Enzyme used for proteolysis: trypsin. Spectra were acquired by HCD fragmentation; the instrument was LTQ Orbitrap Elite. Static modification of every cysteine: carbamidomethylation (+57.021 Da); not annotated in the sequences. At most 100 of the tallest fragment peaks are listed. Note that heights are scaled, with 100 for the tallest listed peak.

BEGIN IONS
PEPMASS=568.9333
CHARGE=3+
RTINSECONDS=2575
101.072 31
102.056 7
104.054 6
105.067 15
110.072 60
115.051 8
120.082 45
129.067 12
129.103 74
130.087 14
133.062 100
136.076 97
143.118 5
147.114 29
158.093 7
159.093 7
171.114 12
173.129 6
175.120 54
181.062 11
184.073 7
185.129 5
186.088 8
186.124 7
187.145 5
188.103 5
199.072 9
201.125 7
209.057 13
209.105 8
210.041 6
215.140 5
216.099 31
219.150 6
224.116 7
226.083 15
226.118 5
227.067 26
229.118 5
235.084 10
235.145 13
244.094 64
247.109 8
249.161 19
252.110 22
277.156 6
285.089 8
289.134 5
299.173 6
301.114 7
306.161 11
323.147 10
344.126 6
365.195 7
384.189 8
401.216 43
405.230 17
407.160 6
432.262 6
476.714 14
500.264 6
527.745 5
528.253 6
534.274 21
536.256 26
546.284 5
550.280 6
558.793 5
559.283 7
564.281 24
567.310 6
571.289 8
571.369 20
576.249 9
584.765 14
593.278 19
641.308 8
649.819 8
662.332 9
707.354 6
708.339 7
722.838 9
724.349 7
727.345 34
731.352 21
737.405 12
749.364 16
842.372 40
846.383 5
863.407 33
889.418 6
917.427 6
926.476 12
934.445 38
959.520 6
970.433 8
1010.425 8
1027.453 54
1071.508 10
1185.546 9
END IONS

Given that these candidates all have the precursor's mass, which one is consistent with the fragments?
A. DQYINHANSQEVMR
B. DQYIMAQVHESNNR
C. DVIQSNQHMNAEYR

The answer is A, DQYINHANSQEVMR.

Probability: 0.99
Labelled peaks: Imm-Q at 101.072; Imm-E at 102.056; Imm-M at 104.054; Imm-H at 110.072; Imm-Y at 136.076; y1-NH3 at 158.093; y1 at 175.120; internal AN at 186.088; internal EV-CO at 201.125; internal HA at 209.105; a2 at 216.099; internal NH-CO at 224.116; b2-H2O at 226.083; b2-NH3 at 227.067; internal EV at 229.118; b2 at 244.094; internal YI-CO at 249.161; internal NH at 252.110; internal YI at 277.156; y2-NH3 at 289.134; y2 at 306.161; internal NHA at 323.147; internal INH at 365.195; y3 at 405.230; b3 at 407.160; y9-NH3^2+ at 527.745; y4 at 534.274; y9^2+ at 536.256; y10-NH3^2+ at 584.765; y10^2+ at 593.278; y11-NH3^2+ at 641.308; y11^2+ at 649.819; y5 at 662.332; y12-NH3^2+ at 722.838; y12^2+ at 731.352; y6 at 749.364; y7-NH3 at 846.383; y7 at 863.407; y8-NH3 at 917.427; y8 at 934.445; y9 at 1071.508; y10 at 1185.546